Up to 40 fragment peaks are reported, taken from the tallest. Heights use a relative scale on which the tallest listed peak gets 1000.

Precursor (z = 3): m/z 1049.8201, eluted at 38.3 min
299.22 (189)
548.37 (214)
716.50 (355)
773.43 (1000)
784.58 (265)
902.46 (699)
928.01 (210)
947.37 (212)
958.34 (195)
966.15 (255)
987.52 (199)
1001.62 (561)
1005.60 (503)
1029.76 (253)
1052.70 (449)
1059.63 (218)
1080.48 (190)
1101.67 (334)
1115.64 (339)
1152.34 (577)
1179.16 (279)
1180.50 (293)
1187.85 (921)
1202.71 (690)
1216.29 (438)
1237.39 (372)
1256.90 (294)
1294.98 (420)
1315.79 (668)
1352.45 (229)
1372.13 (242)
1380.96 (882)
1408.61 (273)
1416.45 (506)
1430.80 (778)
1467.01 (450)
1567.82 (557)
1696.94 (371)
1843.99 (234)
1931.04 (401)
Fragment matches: 548.37 y5, 716.50 y7 +PA, 773.43 y8 +G, 902.46 y9 +E, 1001.62 y10 +V, 1115.64 y11 +N, 1202.71 y12 +S, 1315.79 y13 +L, 1430.80 y14 +D, 1567.82 y15 +H, 784.58 y15^2, 1696.94 y16 +E, 1843.99 y17 +F, 1931.04 y18 +S, 966.15 y18^2, 1101.67 y21^2 +VTA, 1152.34 y22^2 +T, 1187.85 y23^2 +A, 1237.39 y24^2 +V, 1294.98 y25^2 +D, 1352.45 y26^2 +D, 1380.96 y27^2 +G, 1416.45 y28^2 +A, 1467.01 y29^2 +T, 299.22 b3-H2O, 1256.90 b25-NH3^2, 1372.13 y27-H2O^2 or y27-NH3^2
Likeliest peptide: [+57.0215]-GTTAGDDVATVTASFEHDLSNVEGPAGTTNR
Probability: 20%
Other candidates: GTTAGD[+57.0215]DVATVTASFEHDLSNVEGPAGTTNR - 10%; GTTAGDDVATVTASFE[+57.0215]HDLSNVEGPAGTTNR - 5%; GTTAGDD[+57.0215]VATVTASFEHDLSNVEGPAGTTNR - 5%
Observed mass: 3146.438 Da

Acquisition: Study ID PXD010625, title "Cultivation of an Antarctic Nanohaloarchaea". Sample details: run type: fraction series; organism: Candidatus Nanohaloarchaeum antarcticus with Halorubrum lacusprofundi (enrichment co-culture); material: cells (whole cell protein extract); extract: SDS-PAGE gel slice, in-gel trypsin digest; fraction: gel slice 175-315 kDa. The peptides come from proteins digested with trypsin. Mass spectrometer: Orbitrap Fusion Lumos. Fragment masses are of low resolution, good to about 0.5 m/z.